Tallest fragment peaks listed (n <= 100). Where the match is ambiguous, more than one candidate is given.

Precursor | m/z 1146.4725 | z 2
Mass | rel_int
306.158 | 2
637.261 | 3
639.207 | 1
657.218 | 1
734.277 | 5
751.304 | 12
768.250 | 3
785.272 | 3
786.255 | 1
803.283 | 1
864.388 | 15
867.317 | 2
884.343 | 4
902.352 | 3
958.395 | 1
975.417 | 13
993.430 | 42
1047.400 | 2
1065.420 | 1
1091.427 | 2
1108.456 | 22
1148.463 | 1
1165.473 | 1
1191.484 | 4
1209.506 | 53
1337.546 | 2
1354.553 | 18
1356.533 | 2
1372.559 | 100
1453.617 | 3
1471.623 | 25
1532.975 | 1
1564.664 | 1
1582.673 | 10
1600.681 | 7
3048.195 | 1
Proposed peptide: STMNEEEVYTDEINSEDMR
Confidence: 99%
Formula: C91H142N24O41S2; Monoisotopic mass: 2290.9206 Da; Matched intensity: 92%; Backbone bonds with an ion: 10 of 18; Specificity: one end was not made by the enzyme
Fragment ions:
306.158  y(2)+
637.261  y(5)+
734.277  y(6)-NH3+
751.304  y(6)+
803.283  b(7)-H2O+
864.388  y(7)+
902.352  b(8)-H2O+
975.417  y(8)-H2O+
993.430  y(8)+
1065.420  b(9)-H2O+
1091.427  y(9)-NH3+
1108.456  y(9)+
1191.484  y(10)-H2O+
1209.506  y(10)+
1354.553  y(11)-H2O+
1372.559  y(11)+
1453.617  y(12)-H2O+
1471.623  y(12)+
1582.673  y(13)-H2O+
1600.681  y(13)+

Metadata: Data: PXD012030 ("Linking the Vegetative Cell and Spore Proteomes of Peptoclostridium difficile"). Origin (species): Clostridioides difficile 630. The sample: strain: 630; method: 15N metabolic labelling; ZIC-HILIC fractionation; nanoLC FT-ICR MS/MS. The proteins had been digested by trypsin.